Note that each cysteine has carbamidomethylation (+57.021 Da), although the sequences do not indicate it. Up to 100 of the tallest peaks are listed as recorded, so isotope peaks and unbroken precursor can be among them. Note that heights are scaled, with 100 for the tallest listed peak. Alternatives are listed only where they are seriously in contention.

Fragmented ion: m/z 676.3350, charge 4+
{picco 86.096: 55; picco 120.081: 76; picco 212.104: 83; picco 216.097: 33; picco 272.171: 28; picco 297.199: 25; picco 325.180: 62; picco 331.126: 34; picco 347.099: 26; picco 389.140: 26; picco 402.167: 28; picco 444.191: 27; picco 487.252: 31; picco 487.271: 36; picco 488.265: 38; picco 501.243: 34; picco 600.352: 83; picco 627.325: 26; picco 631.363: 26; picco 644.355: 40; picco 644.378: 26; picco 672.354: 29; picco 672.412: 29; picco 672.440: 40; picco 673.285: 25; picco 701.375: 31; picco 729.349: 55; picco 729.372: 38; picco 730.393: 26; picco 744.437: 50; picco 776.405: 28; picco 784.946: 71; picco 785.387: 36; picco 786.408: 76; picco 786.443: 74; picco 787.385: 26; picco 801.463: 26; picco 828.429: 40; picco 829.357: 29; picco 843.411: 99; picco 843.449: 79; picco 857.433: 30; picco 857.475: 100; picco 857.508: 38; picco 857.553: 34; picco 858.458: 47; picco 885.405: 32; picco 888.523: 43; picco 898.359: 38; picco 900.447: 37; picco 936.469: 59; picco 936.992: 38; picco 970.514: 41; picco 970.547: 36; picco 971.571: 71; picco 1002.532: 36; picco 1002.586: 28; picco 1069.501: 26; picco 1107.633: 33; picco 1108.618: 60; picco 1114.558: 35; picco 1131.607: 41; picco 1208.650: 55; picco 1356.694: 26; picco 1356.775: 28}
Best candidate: DATNVGDEGGFAPNILENSEALELVK
ID confidence: 60%
Labelled peaks:
ion	m/z
y(6)	672.440
y(7)	801.463
y(8)	888.523
y(9)	1002.532
y(10)	1131.607
y(14) 2+	784.946
b(4)	402.167
b(5)	501.243
b(7)	673.285
y(10)-NH3	1114.558
y(14)-NH3 2+	776.405
b(10)-H2O	898.359
imm L/I	86.096
imm F	120.081

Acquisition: Sample source (organism): Homo sapiens. Sample conditions: material: induced pluripotent stem cells; strain: 32R1-P32. Protease used: trypsin. These spectra were measured on TripleTOF 5600.